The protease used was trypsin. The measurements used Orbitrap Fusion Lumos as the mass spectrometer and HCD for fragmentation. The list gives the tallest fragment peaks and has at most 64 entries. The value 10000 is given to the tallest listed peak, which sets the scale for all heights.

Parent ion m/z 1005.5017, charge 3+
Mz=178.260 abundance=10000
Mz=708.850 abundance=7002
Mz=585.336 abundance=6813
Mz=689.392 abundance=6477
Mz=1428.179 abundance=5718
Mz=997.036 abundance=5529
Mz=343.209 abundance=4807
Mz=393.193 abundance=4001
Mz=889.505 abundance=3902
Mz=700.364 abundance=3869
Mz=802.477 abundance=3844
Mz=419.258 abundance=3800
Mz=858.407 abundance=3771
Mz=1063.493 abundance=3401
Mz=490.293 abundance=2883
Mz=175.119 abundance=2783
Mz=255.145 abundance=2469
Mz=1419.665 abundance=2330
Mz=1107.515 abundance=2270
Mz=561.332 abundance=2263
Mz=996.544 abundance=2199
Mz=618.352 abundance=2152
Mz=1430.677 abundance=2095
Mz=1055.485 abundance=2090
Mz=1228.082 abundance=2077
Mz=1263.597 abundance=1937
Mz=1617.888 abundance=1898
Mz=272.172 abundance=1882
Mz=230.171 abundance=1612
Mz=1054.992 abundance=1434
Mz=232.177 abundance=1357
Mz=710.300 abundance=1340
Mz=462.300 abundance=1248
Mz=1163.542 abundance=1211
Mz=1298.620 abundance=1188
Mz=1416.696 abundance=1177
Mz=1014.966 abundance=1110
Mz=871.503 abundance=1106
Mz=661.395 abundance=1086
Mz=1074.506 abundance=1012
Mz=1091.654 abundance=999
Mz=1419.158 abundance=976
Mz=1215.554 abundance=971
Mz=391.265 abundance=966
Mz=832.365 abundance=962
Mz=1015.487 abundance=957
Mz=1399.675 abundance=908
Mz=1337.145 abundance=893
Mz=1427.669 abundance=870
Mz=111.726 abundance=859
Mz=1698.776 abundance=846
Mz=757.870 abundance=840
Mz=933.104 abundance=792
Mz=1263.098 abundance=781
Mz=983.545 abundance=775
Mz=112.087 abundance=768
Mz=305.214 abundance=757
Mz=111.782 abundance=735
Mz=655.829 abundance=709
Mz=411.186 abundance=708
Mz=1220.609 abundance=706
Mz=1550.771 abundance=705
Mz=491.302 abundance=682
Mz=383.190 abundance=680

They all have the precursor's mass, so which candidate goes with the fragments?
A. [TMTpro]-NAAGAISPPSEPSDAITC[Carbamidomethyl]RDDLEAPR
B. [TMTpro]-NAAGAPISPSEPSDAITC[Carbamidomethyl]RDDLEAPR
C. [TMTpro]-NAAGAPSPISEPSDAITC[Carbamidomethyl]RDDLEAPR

[TMTpro]-NAAGAISPPSEPSDAITC[Carbamidomethyl]RDDLEAPR, listed as A.

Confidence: secure, 99%
Fragment assignments: [(112.087, "imm R-17"), (175.119, "y1"), (255.145, "y2-17"), (272.172, "y2"), (305.214, "intact tag"), (343.209, "y3"), (391.265, "a1"), (411.186, "PPSE internal"), (419.258, "b1"), (462.300, "a2"), (490.293, "b2"), (561.332, "b3"), (585.336, "y5"), (618.352, "b4"), (661.395, "a5"), (689.392, "b5"), (700.364, "y6"), (708.850, "y12(2+)"), (802.477, "b6"), (858.407, "y15(2+)"), (871.503, "b7-18"), (889.505, "b7"), (1014.966, "y18(2+)"), (1054.992, "y19-17(2+)"), (1055.485, "y19-17(2+) 13C"), (1063.493, "y19(2+)"), (1163.542, "y21(2+)"), (1215.554, "y10-17"), (1263.098, "y24(2+)"), (1263.597, "b22-17(2+)"), (1298.620, "y25(2+)"), (1399.675, "y12-17"), (1416.696, "y12"), (1698.776, "y15-17")]